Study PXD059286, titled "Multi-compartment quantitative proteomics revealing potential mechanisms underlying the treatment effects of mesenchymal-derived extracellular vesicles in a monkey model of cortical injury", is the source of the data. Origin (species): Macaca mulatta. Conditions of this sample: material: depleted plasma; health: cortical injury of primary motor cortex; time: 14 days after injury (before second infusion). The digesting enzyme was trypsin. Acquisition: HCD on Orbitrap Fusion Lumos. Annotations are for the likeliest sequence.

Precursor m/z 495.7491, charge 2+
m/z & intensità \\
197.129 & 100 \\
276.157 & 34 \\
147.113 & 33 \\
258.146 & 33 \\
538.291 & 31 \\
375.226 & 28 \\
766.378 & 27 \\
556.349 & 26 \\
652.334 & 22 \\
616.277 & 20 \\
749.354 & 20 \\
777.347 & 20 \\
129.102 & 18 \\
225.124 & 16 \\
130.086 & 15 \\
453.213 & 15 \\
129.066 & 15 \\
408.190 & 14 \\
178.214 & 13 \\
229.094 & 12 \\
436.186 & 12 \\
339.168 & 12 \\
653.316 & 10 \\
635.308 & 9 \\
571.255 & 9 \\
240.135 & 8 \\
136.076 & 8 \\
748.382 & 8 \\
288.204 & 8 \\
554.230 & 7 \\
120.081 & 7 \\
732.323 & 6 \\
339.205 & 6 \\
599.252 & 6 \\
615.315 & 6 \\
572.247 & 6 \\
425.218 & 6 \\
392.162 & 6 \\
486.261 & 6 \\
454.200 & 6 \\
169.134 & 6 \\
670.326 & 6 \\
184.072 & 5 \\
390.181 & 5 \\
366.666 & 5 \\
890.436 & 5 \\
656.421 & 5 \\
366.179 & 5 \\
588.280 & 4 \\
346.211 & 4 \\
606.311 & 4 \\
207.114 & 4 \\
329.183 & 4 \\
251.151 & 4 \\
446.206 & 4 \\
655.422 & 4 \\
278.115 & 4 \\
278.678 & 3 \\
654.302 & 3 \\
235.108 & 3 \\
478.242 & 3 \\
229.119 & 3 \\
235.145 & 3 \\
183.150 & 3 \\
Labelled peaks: 147.113 (y1 +K); 276.157 (y2 +E); 375.226 (y3 +V); 538.291 (y4 +Y); 652.334 (y5 +N); 766.378 (y6 +N); 225.124 (b2 +[Gln->pyro-Glu]-QI); 339.168 (b3 +N); 453.213 (b4 +N); 616.277 (b5 +Y); 129.102 (y1-H2O); 130.086 (y1-NH3); 258.146 (y2-H2O); 635.308 (y5-NH3); 749.354 (y6-NH3); 207.114 (b2-H2O); 436.186 (b4-NH3); 599.252 (b5-NH3); 197.129 (a2); 425.218 (a4); 588.280 (a5); 229.094 (int(NN)); 229.119 (int(VE)); 278.115 (int(NY)); 392.162 (int(NNY)); 136.076 (Y immonium)
Potential peptides:
1) [Gln->pyro-Glu]-QINNYVEK (99%)
Molecular formula: C44H67N11O15; Calculated monoisotopic mass: 989.4818 Da; Precursor neutral mass: 989.484 Da; Order taken from the database: Q1-I2